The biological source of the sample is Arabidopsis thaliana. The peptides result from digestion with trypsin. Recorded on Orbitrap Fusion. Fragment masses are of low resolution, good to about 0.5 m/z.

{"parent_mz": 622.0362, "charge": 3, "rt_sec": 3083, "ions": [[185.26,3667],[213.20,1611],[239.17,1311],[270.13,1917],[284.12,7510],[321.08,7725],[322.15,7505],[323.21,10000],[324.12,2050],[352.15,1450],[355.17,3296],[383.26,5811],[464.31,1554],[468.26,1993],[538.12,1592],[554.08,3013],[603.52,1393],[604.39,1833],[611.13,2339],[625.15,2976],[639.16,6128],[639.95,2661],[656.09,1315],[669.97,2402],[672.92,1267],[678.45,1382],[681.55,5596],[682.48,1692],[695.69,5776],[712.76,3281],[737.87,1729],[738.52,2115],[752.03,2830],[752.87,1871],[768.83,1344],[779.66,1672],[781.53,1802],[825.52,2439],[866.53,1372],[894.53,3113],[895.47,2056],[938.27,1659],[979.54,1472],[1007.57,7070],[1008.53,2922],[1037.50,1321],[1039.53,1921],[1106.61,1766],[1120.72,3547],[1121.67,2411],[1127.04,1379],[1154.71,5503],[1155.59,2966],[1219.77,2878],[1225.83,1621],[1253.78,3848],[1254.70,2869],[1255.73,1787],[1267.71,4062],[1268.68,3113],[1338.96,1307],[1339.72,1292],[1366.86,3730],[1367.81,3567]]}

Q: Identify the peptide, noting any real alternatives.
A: LGIVIDTIKEHGIIFVP
Confidence: 0.99

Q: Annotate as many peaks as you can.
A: b3+ (284.12) | b4+ (383.26) | b13+++ (464.31) | b12++ (639.16) | b13++ (695.69) | b14++ (752.03) | b8+ or b15++ (825.52) | y9+ (1039.53) | b11+ (1219.77) | y11+ (1253.78) | y11+ 13C (1254.70)

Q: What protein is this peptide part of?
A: Ribosomal L18p/L5e family protein (C24_LOCUS13284, A0A5S9XEB4), residues 171 to 187 (not unique: other genes encoding it, 2).

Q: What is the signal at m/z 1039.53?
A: The peak at m/z 1039.53 comes from y9+, that is, the last 9 residues (KEHGIIFVP), charge 1+.

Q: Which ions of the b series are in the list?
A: b3, b4, b11, b12, b13 and b14.